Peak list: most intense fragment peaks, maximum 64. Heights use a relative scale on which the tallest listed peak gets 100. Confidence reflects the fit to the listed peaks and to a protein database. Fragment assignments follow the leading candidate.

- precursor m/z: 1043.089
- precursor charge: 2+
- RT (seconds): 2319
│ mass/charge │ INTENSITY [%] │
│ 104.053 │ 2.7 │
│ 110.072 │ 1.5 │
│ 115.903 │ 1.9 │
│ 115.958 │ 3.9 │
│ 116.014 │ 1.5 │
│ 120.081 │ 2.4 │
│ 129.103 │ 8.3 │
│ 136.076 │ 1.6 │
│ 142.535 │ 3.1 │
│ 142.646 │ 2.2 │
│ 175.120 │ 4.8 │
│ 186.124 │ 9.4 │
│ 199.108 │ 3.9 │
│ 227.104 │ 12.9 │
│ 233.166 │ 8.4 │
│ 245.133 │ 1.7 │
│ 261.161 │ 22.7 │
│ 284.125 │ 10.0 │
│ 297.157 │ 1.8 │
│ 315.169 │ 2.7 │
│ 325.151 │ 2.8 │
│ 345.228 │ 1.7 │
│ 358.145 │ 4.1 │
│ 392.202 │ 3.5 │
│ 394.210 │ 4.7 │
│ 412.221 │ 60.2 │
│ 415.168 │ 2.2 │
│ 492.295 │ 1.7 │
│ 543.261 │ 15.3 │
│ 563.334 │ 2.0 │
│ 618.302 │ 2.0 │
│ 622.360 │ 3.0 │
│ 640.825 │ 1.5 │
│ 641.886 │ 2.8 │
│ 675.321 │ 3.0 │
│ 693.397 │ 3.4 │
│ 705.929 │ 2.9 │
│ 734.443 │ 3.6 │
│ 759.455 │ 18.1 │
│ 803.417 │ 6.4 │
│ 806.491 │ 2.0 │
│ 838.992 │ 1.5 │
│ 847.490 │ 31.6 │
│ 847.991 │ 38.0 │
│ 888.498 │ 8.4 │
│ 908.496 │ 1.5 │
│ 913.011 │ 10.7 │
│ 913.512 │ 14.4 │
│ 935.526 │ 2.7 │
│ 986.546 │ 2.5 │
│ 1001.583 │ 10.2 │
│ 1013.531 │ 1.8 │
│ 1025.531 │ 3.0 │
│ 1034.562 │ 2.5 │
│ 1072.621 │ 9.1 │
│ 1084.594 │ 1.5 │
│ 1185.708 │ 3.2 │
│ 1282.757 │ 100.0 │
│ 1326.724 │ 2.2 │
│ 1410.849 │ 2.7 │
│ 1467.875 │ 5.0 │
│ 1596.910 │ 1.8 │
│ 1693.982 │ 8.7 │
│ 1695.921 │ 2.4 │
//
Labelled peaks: 1282.76 [y12], 412.22 [internal PEGK], 847.99 [y16++ M+1], 847.49 [y16++], 261.16 [b2], 759.46 [y7], 913.51 [y17++ M+1], 227.10 [internal PE], 913.01 [y17++], 1001.58 [y9], 284.13 [internal PEG], 186.12 [internal GK], 1072.62 [y10], 1693.98 [y16], 233.17 [a2], 888.50 [y8], 803.42 [b7], 1467.88 [y14], 175.12 [y1], 358.15 [internal MPE], 199.11 [internal PE-CO], 734.44 [y14++], 392.20 [b3], 1185.71 [y11], 675.32 [b6], 622.36 [internal PEGKPL], 705.93 [y13++], 641.89 [y12++], 315.17 [internal EGK], 1410.85 [y13], 104.05 [imm(M)], 986.55 [y18++], 120.08 [imm(F)], 415.17 [internal MPEG], 1326.72 [b12], 563.33 [y5], 618.30 [b5], 1596.91 [y15], 297.16 [internal EGK-H2O], 345.23 [y3], 492.30 [y4], 1084.59 [b10]
Ranking:
1) LFMPEGKPLALEPVAFAVR, probability 99%
Modified residues: none; Monoisotopic mass: 2084.1493 Da; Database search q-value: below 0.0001; Observed mass: 2084.163 Da; Residues the ladder does not order: P13-V14, A17-V18

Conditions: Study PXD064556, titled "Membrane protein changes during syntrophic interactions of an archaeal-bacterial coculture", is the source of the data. The study's record names Nitratidesulfovibrio vulgaris str. Hildenborough and Methanococcus maripaludis S2. Recorded for this sample: material: whole cells; medium: CCMA medium, anaerobic, 37 °C; time: stationary phase. The protease used was trypsin. The spectra come from Orbitrap Exploris 480, and fragmentation was by HCD.